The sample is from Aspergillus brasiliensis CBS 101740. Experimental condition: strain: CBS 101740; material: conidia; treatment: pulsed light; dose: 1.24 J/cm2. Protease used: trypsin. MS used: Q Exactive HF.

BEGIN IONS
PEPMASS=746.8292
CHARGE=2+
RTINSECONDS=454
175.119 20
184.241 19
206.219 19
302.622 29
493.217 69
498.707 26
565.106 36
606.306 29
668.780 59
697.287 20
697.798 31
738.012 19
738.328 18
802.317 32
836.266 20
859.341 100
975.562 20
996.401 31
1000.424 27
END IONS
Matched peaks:
  175.119 y1
  493.217 y4
  498.707 y9^2+
  668.780 y12^2+
  697.287 y13^2+
  738.328 p-NH3^2+
  802.317 y7
  859.341 y8
  996.401 y9
  1000.424 b10
ID: VGGPWHGGHDGTC[Carbamidomethyl]R 99%
PTMs: carbamidomethylation on C13; Formula: C62H89N23O19S; Monoisotopic mass: 1491.6426 Da; Cleavages seen: 7 of 13; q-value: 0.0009; From protein: Enoyl reductase (ER) domain-containing protein (ASPBRDRAFT_131303, A0A1L9UD52); Neutral mass: 1491.644 Da; Order taken from the database: G3-W5, G8-D10, G11-C13